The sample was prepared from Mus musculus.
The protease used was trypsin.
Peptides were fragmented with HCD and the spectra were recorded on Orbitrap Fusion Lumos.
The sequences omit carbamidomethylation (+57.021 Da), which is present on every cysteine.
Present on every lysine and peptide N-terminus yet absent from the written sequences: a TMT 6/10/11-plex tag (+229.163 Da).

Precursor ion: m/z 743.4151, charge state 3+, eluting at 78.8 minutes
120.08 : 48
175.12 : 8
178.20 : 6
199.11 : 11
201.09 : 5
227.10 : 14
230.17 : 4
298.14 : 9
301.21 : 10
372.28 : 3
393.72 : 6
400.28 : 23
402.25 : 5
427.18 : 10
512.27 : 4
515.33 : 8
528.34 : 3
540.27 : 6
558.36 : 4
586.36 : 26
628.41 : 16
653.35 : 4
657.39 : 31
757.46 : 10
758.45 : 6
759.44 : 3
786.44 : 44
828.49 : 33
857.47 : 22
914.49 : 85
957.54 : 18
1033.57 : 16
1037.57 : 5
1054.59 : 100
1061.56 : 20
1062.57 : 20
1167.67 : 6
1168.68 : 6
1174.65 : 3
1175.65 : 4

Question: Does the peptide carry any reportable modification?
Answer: No, none to report.

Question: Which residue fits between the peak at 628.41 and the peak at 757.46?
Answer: Here the gap is 129.05, a match for glutamate (E) with its residue mass of 129.04.

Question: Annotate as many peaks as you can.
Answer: 120.08 (Imm-F); 175.12 (y1); 199.11 (int(PE-CO)); 201.09 (int(AE)); 227.10 (int(PE)); 230.17 (tag ion); 298.14 (int(PEA)); 301.21 (b1); 372.28 (a2); 400.28 (b2); 402.25 (y3); 427.18 (int(PEAE)); 515.33 (y4); 540.27 (int(PEAEL)); 558.36 (a3); 586.36 (b3); 628.41 (y5); 653.35 (int(PEAELL)); 657.39 (b4); 757.46 (y6); 786.44 (b5); 828.49 (y7); 857.47 (b6); 914.49 (b7); 957.54 (y8); 1033.57 (a8); 1037.57 (y9-NH3); 1054.59 (y9); 1061.56 (b8); 1062.57 (b8 iso1); 1167.67 (y10); 1168.68 (y10 iso1); 1174.65 (b9); 1175.65 (b9 iso1)

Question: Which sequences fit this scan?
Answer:
- AVWAEAGFLPEAELLNLR (confidence 0.99)

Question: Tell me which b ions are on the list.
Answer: b1, b2, b3, b4, b5, b6, b7, b8 and b9.

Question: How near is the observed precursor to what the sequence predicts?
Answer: The calculated value is m/z 743.4141, and the resulting error is +1.4 ppm.

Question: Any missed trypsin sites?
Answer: Missed cleavages: none.

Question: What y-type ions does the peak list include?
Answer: y1, y3, y4, y5, y6, y7, y8, y9 and y10.